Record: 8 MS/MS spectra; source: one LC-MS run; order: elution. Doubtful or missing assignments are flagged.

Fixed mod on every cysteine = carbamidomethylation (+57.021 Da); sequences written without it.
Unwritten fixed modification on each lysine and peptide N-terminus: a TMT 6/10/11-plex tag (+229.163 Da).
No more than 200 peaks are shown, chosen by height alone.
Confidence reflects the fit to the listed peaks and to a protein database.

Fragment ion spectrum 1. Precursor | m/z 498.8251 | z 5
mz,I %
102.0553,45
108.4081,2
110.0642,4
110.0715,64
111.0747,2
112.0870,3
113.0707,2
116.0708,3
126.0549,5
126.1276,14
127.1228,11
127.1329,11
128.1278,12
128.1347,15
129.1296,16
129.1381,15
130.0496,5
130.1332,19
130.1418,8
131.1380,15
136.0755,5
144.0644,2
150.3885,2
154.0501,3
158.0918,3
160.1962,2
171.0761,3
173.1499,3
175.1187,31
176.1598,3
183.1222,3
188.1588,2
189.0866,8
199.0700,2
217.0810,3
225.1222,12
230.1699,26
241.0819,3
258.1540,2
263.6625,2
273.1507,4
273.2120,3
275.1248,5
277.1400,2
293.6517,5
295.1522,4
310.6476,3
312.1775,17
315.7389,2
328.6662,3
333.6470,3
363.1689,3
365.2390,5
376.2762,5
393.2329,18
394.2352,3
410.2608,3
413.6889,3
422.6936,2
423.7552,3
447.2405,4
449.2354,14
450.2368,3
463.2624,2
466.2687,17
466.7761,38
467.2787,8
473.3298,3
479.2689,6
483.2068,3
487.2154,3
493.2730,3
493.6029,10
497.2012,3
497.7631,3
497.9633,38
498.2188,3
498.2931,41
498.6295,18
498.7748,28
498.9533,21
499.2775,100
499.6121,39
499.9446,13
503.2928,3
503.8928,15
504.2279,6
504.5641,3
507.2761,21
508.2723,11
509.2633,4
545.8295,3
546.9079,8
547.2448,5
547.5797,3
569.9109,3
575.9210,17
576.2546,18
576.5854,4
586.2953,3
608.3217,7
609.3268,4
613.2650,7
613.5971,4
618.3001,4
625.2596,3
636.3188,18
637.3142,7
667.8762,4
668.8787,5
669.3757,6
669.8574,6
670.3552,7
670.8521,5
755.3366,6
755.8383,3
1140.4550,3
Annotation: 175.12 (y1 +R); 312.18 (y2 +H); 449.24 (y3 +H); 225.12 (y3++); 586.30 (y4 +H); 293.65 (y4++); 422.69 (y6++ +EE); 487.22 (y7++ +E); 755.34 (y12++); 503.89 (y12+++); 546.91 (y13+++ +E); 575.92 (y14+++ +S); 393.23 (b1 +Y); 507.28 (b2 +N); 636.32 (b3 +E); 158.09 (y1-NH3); 295.15 (y2-NH3); 413.69 (y6-H2O++); 365.24 (a1); 608.32 (a3); 189.09 (internal ES-CO); 199.07 (internal ES-H2O); 217.08 (internal ES); 275.12 (internal HH); 102.06 (Imm-E); 110.07 (Imm-H); 112.09 (Imm-R-NH3); 136.08 (Imm-Y); 230.17 (whole tag); 126.13 (tag reporter); 127.12 (tag reporter); 127.13 (tag reporter); 128.13 (tag reporter); 128.13 (tag reporter); 129.13 (tag reporter); 129.14 (tag reporter); 130.13 (tag reporter); 130.14 (tag reporter); 131.14 (tag reporter); 111.07 (Imm-H 13C); 394.24 (b1 13C); 450.24 (y3 13C); 504.23 (y12+++ 13C); 504.56 (y12+++ 13C2); 547.24 (y13+++ 13C); 547.58 (y13+++ 13C2); 576.25 (y14+++ 13C); 576.59 (y14+++ 13C2); 609.33 (a3 13C); 755.84 (y12++ 13C)
Interpretation: YNEESEGERGHEEEHHHR
Certainty: 99%
Could also be: none in contention
Elemental formula: C99[13C]4H149N34[15N]O38; Theoretical neutral mass: 2489.0907 Da; Error: -0.6 ppm; Backbone bonds with an ion: 12 of 17

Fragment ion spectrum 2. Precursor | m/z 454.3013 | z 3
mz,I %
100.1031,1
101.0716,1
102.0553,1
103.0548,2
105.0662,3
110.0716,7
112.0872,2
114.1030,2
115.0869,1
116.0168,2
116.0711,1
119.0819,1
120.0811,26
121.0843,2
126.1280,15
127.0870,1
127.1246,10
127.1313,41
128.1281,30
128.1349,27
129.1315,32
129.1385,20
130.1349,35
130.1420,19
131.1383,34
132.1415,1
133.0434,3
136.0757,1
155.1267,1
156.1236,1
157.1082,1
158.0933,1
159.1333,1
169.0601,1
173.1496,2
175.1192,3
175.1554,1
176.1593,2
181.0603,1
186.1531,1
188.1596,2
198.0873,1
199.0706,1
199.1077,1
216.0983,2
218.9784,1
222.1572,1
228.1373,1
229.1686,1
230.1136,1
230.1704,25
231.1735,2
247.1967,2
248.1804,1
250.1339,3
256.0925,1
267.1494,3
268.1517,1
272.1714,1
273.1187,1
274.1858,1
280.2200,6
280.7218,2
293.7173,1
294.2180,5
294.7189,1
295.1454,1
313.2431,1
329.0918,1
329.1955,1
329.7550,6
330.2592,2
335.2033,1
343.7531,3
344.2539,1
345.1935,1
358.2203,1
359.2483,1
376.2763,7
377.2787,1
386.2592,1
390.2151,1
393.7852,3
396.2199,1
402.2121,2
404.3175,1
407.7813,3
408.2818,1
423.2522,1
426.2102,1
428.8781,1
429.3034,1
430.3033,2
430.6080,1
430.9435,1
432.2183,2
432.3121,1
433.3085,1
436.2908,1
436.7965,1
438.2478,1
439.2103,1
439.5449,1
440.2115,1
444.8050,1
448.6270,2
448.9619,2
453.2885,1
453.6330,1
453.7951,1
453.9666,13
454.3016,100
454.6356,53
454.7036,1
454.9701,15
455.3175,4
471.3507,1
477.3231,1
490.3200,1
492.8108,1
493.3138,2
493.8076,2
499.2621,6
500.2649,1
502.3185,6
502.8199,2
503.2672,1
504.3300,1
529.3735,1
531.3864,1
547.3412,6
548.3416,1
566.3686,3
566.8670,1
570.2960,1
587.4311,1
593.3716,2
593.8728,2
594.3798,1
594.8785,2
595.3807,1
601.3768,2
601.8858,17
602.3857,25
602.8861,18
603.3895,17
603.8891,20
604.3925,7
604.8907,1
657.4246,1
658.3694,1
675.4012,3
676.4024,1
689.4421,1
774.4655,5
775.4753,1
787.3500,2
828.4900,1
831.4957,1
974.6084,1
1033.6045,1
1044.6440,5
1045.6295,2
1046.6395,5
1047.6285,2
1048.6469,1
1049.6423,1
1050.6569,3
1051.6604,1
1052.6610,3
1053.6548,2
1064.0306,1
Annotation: none
Interpretation: no peptide assigned

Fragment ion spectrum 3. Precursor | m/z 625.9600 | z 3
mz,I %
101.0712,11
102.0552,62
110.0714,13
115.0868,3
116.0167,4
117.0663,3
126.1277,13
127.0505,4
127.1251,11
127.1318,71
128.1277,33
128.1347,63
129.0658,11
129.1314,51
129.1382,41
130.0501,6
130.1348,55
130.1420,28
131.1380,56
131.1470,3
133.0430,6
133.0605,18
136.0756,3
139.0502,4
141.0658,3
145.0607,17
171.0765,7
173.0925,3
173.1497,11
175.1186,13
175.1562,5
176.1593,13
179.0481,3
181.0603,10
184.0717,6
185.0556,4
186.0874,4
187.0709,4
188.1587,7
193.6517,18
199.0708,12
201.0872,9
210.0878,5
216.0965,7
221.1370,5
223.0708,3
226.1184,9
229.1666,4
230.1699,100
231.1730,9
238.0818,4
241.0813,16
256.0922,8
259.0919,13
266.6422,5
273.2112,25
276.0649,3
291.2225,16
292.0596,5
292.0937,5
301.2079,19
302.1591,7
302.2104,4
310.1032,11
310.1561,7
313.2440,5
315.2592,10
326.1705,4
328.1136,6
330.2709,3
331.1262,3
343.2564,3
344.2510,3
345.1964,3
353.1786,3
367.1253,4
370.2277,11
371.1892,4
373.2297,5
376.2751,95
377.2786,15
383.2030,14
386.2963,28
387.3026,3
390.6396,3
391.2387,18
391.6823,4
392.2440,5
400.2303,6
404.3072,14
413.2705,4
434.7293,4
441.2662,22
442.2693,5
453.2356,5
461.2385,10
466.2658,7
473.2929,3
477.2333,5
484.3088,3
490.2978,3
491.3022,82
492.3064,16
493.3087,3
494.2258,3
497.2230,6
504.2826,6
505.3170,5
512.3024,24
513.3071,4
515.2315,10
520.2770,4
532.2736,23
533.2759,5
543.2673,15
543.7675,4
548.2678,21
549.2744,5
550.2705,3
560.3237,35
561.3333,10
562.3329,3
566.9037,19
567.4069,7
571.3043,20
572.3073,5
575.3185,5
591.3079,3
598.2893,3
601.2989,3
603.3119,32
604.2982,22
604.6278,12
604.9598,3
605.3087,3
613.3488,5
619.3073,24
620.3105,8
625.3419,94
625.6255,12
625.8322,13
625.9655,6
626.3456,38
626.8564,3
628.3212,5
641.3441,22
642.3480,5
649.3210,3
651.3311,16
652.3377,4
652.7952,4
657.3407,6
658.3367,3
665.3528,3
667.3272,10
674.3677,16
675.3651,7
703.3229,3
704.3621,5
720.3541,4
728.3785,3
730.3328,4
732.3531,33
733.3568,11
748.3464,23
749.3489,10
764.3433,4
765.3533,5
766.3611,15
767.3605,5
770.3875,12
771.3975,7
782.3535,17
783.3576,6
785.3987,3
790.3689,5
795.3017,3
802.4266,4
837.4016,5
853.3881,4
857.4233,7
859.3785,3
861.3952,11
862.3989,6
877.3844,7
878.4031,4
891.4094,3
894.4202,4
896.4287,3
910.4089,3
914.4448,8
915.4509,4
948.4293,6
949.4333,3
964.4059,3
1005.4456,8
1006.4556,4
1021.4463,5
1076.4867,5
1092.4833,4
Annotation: none
Interpretation: no peptide assigned

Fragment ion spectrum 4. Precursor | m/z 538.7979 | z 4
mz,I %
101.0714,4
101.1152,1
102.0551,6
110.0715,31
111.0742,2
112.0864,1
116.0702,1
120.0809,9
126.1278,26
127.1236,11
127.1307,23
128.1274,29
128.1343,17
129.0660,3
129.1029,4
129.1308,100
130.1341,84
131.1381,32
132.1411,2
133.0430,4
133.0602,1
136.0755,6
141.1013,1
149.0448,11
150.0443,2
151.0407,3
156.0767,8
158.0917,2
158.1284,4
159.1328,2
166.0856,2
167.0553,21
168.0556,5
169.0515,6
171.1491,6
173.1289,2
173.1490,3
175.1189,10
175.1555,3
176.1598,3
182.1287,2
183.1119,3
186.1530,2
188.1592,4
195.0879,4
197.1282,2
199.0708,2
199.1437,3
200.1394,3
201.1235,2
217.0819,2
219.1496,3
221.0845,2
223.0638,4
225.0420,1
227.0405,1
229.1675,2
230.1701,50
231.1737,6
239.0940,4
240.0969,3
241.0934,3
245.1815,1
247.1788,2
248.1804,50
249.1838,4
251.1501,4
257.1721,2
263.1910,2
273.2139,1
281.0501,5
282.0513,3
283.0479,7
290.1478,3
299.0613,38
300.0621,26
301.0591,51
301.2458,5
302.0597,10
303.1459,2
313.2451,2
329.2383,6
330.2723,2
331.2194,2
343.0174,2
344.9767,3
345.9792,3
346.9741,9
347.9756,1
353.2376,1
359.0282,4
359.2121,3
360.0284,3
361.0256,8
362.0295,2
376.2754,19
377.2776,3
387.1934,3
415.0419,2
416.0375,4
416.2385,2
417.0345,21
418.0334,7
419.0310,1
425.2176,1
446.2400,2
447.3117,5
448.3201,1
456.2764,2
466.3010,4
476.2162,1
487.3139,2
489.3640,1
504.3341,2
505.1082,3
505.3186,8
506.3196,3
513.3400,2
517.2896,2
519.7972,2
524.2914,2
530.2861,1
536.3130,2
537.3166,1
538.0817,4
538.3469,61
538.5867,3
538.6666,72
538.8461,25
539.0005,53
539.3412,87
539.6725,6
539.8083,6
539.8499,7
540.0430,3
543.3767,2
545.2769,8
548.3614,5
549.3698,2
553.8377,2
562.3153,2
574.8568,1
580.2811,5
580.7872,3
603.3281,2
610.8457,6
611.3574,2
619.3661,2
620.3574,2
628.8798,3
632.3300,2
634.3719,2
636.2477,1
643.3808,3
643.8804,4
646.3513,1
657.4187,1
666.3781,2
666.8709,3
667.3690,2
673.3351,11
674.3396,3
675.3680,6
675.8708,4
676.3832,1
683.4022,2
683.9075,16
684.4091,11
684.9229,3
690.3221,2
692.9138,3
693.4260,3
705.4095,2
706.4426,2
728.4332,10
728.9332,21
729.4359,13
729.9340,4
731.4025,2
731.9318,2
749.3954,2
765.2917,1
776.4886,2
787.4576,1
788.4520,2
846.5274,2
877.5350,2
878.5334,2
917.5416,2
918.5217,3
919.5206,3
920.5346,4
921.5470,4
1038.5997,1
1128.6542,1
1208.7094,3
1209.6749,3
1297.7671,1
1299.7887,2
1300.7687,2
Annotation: none
Interpretation: no reliable match

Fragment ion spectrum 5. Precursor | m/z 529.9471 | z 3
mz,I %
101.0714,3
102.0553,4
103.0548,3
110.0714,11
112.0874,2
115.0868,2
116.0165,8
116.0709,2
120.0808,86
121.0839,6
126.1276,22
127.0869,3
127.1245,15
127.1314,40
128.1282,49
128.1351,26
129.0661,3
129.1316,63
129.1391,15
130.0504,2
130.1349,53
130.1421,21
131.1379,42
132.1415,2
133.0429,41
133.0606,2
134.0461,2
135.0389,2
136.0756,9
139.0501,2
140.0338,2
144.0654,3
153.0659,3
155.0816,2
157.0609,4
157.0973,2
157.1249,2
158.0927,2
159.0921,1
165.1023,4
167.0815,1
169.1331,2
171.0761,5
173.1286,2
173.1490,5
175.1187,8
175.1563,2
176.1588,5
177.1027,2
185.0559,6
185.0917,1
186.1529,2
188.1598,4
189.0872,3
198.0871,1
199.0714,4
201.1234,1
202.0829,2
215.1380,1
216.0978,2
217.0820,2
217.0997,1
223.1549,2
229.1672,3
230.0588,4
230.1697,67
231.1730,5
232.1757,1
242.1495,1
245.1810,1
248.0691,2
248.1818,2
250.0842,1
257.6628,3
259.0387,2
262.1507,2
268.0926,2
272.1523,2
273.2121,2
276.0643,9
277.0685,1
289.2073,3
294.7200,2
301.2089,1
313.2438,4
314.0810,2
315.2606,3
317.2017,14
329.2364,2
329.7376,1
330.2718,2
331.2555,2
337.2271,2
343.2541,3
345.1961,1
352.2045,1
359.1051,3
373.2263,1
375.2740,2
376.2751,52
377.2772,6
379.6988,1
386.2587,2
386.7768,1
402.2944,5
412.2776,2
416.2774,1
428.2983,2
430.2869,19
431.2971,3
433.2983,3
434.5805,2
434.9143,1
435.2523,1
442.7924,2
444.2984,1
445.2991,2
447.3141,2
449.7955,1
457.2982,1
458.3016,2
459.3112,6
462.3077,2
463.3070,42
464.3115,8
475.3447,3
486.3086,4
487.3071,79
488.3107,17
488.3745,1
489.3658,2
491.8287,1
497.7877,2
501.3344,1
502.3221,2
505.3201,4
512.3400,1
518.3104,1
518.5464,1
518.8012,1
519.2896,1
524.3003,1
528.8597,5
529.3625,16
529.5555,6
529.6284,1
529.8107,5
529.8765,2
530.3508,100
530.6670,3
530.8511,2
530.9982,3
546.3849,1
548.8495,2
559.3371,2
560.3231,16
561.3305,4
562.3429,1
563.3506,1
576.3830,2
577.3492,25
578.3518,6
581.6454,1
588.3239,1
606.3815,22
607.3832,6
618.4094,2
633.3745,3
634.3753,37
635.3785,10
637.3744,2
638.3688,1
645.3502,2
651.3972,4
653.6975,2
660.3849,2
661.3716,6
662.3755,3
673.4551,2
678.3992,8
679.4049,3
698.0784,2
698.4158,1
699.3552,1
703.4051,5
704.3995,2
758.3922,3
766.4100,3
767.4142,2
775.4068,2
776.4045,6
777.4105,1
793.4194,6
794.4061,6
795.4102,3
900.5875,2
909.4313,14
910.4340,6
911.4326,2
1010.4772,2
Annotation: none
Interpretation: not identified

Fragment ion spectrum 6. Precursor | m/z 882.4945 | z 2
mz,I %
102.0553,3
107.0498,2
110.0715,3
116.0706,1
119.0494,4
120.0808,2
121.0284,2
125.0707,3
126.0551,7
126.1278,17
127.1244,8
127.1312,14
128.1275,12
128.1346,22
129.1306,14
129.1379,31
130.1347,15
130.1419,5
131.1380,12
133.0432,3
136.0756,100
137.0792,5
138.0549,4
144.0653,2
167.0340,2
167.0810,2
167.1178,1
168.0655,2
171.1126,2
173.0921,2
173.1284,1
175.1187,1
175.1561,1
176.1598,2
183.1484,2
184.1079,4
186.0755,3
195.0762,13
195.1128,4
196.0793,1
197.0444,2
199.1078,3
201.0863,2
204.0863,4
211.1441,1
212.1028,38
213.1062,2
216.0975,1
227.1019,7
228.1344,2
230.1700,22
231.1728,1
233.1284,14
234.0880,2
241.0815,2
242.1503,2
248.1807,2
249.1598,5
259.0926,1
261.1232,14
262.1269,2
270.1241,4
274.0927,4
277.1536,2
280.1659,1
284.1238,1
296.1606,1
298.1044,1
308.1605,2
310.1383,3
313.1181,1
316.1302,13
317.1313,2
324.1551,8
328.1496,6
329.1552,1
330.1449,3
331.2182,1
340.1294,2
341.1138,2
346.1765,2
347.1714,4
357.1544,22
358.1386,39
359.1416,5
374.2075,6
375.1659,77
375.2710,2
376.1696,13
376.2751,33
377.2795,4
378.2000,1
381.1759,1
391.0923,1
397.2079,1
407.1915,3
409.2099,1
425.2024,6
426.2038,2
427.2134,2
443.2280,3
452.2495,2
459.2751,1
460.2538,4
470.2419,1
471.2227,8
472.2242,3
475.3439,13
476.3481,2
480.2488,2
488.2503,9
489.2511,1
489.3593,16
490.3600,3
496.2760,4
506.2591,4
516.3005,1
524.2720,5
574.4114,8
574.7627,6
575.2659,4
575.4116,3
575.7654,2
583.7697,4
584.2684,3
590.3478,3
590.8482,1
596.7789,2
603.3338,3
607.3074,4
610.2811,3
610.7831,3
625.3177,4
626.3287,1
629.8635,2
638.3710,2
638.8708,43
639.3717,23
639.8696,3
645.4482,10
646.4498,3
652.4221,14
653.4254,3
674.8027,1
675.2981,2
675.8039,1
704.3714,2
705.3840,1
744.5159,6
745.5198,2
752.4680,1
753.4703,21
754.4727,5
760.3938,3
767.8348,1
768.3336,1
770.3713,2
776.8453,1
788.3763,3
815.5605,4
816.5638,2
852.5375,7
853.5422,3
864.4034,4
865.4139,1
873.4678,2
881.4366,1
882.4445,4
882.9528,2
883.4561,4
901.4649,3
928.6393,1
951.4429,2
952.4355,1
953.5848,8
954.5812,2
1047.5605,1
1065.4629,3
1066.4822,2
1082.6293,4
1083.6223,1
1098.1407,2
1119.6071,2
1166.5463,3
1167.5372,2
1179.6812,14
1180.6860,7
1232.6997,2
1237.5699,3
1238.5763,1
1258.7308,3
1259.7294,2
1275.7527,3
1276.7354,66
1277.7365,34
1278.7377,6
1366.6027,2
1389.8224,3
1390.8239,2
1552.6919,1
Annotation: none
Interpretation: unidentified

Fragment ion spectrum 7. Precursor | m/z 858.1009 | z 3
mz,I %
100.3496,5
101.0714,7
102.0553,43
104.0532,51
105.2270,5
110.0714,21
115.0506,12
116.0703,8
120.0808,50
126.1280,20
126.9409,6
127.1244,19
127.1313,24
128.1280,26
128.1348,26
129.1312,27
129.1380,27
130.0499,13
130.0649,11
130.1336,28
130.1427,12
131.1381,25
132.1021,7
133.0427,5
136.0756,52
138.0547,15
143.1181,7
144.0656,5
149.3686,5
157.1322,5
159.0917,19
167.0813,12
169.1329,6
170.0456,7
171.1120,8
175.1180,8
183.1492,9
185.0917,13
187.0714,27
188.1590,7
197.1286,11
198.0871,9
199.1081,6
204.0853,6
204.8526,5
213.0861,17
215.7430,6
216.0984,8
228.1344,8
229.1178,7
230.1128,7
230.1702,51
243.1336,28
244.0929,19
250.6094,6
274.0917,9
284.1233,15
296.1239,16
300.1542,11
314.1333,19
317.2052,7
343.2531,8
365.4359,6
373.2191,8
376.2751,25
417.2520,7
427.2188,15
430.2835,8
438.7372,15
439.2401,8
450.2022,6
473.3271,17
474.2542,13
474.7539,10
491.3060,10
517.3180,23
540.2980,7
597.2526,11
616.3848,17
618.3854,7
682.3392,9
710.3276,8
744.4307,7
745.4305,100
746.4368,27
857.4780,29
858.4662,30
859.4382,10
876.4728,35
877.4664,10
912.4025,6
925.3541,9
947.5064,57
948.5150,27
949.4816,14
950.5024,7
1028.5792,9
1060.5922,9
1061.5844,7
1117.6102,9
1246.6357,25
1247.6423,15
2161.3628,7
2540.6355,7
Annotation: 132.10 (y1 +I); 317.21 (b1 +S); 430.28 (b2 +L); 517.32 (b3 +S); 616.38 (b4 +V); 745.43 (b5 +E); 876.47 (b6 +M); 947.51 (b7 +A); 1060.59 (b8 +L); 1117.61 (b9 +G); 243.13 (y2-H2O); 300.15 (y3-H2O); 244.09 (internal EGG); 284.12 (internal GEP); 296.12 (internal PSE-H2O); 314.13 (internal PSE); 427.22 (internal PSEL); 597.25 (internal PDAPSE); 102.06 (Imm-E); 104.05 (Imm-M); 230.17 (whole tag); 126.13 (tag reporter); 127.12 (tag reporter); 127.13 (tag reporter); 128.13 (tag reporter); 128.13 (tag reporter); 129.13 (tag reporter); 129.14 (tag reporter); 130.13 (tag reporter); 130.14 (tag reporter); 131.14 (tag reporter); 746.44 (b5 13C); 948.52 (b7 13C)
Interpretation: SLSVEMALGEPDAPSELLEGGEI
Certainty: 99%
Could also be: none in contention
Elemental formula: C108[13C]4H183N24[15N]O41S; Theoretical neutral mass: 2571.2829 Da; Error: -0.8 ppm; Backbone bonds with an ion: 10 of 22

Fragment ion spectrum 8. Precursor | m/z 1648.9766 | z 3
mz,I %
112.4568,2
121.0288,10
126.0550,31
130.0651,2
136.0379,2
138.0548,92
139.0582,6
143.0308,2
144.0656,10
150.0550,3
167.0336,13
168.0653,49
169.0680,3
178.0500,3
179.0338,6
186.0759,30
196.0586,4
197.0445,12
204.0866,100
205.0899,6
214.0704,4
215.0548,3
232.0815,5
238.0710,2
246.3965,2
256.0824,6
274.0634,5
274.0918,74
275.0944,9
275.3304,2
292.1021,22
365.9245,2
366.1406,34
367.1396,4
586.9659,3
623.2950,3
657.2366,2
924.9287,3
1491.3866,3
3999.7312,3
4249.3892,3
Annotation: none
Interpretation: no reliable match

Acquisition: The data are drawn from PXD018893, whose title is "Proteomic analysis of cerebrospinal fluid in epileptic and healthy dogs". In terms of species, the sample is from Canis lupus familiaris. Cerebrospinal fluid proteomes of healthy dogs, dogs with idiopathic epilepsy with or without antiepileptic medication, and dogs with seizures due to structural brain abnormalities were compared. Individual samples were TMT-labelled and multiplexed with a pooled internal standard. Conditions of this sample: material: cerebrospinal fluid. The sample was digested using trypsin. Spectrometer: Q Exactive Plus.